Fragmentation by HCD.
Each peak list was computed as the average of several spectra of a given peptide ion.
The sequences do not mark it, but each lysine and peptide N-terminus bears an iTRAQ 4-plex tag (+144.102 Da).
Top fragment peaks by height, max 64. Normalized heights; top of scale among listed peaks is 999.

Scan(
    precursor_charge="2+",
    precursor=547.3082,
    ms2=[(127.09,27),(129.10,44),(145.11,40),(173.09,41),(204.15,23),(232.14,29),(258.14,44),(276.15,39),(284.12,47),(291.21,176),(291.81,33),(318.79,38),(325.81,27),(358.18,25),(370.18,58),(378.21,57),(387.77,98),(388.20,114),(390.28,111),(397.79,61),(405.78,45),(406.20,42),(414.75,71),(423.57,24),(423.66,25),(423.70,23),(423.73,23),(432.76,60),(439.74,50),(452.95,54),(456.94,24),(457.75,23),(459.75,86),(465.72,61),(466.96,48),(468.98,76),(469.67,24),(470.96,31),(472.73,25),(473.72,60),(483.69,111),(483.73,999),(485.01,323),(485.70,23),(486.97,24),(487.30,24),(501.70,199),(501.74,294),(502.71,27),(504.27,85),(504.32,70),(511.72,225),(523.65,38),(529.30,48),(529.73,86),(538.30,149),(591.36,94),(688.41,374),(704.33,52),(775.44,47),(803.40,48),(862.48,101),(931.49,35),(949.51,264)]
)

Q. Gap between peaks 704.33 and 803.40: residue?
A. Subtraction gives 99.07, which matches the residue mass of valine (V) (99.07).

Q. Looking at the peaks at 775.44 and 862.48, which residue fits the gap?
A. Gap: 87.04 | Match: serine (S) | Residue mass: 87.03

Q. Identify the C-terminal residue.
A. Lysine, symbol K.

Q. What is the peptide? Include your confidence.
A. SSSPSNVK, probability 0.99

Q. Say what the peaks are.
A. intact tag = 145.11, a1 = 204.15, b1 = 232.14, y1 = 291.21, a3 = 378.21, b3-18 = 388.20, y2 = 390.28, b3 = 406.20, y3-17 = 487.30, y3 = 504.32, precursor-18^2+ = 538.30, y4 = 591.36, y5 = 688.41, b6 = 704.33, y6 = 775.44, b7 = 803.40, y7 = 862.48

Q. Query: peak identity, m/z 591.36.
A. The identity of the m/z 591.36 peak is y4: the last 4 residues (SNVK), charge 1+.

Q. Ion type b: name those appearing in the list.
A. b1, b3, b6 and b7.

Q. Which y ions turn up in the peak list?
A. y1, y2, y3, y4, y5, y6 and y7.